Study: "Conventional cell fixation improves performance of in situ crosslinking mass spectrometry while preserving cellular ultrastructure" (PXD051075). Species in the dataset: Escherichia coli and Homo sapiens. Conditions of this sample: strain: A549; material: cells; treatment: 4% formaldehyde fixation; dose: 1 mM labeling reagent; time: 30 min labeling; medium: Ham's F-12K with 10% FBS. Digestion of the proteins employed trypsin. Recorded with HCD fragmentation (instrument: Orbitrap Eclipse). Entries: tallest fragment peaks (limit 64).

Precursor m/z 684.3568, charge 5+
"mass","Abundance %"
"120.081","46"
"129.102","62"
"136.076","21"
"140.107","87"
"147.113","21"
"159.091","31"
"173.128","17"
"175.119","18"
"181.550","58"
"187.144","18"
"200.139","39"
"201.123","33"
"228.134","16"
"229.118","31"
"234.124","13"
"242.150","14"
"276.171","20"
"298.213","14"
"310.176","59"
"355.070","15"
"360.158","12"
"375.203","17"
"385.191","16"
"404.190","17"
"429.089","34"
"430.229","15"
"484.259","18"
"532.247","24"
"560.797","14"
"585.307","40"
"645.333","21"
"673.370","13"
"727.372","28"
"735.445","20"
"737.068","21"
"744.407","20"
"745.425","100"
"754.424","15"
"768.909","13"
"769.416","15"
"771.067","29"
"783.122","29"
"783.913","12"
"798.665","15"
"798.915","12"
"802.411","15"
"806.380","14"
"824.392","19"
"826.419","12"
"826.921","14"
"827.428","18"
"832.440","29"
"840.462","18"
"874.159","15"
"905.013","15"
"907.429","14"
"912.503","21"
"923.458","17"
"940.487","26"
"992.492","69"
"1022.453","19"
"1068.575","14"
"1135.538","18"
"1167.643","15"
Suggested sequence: NIIHGSDSVKSAEK[+56.0262]EISLWFKPEELVDYK (0.20); NIIHGSDSVK[+56.0262]SAEKEISLWFKPEELVDYK (0.15); other (0.65)
Precursor neutral mass: 3416.748 Da
Peaks accounted for (first sequence): 147.113 [y1], 310.176 [y2], 992.492 [y8], 560.797 [y9^2+], 727.372 [y11^2+], 783.913 [y12^2+], 827.428 [y13^2+], 832.440 [y20^3+], 228.134 [b2], 824.392 [b8], 923.458 [b9], 826.419 [b15^2+], 129.102 [y1-H2O], 806.380 [b8-H2O], 200.139 [a2], 430.229 [DSVK internal], 120.081 [imm. F], 136.076 [imm. Y], 159.091 [imm. W], 826.921 [b15^2+ M+1]